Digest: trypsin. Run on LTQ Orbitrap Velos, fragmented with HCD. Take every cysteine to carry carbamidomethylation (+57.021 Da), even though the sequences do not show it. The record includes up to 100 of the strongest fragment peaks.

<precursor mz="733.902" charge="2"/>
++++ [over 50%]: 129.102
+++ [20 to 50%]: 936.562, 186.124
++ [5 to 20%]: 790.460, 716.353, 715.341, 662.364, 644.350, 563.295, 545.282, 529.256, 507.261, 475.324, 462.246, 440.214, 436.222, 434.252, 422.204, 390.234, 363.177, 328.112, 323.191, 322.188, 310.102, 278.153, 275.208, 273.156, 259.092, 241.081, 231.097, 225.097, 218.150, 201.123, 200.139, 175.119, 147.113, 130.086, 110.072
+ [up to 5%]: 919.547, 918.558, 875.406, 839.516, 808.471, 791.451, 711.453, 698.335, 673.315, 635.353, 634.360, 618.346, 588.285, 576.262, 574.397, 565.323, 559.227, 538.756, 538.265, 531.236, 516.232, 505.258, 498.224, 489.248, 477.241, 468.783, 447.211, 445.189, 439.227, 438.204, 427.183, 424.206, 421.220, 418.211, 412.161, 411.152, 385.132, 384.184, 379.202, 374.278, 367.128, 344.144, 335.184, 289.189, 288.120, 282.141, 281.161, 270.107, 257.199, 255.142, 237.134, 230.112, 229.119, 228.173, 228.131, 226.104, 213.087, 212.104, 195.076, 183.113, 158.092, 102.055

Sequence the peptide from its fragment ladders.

A precursor at m/z 733.902 with charge 2+ means a neutral mass of 1465.789 Da.

From a start of water plus a proton (19.018), the y ions read from the C-terminal end:
y1 147.113: +128.095 = K
y2 275.208: +128.095 = K
y3 374.278: +99.070 = V
y4 475.324: +101.046 = T
y5 574.397: +99.073 = V
y6 711.453: +137.056 = H
y? 839.516: +128.063 = a gap that may be Q, or A + G (this step gives no order)
y? 936.562: +97.046 = P
Whole peptide (MH+) minus the last y ion: 530.23 = a gap, not read here

b-ion series, N-terminus onward, starting at 1.007 (a proton):
b2 259.092: +258.085 = a mass that would fit E + E
b? 531.236: +272.144 = a gap, not read here

Combined: [258.085 Da][272.144 Da]P[128.063 Da]HVTVKK. These steps give only the mass of each gap.

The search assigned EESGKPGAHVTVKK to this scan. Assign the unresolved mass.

EE accounts for the 258.085 gap (calc. 258.085).
SGK accounts for the 272.144 gap (calc. 272.148).
GA accounts for the 128.063 gap (calc. 128.059).
Its calculated mass is 1465.789 Da, and the precursor gives 1465.789.

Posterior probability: 99%
Marked peaks:
m/z 102.055: a1+
m/z 110.072: immonium H
m/z 129.102: y1-H2O+
m/z 130.086: y1-NH3+
m/z 147.113: y1+
m/z 231.097: a2+
m/z 241.081: b2-H2O+
m/z 257.199: y2-H2O+
m/z 259.092: b2+
m/z 273.156: int(SGK)
m/z 275.208: y2+
m/z 328.112: b3-H2O+
m/z 363.177: int(PGAH)
m/z 374.278: y3+
m/z 385.132: b4-H2O+
m/z 438.204: b9-H2O++
m/z 447.211: b9++
m/z 462.246: int(PGAHV)
m/z 468.783: y9++
m/z 475.324: y4+
m/z 531.236: b5+
m/z 538.265: b11-H2O++
m/z 538.756: b11-NH3++
m/z 563.295: int(PGAHVT)
m/z 574.397: y5+
m/z 588.285: b12-NH3++
m/z 711.453: y6+
m/z 839.516: y8+
m/z 875.406: b9-H2O+
m/z 918.558: y9-H2O+
m/z 919.547: y9-NH3+
m/z 936.562: y9+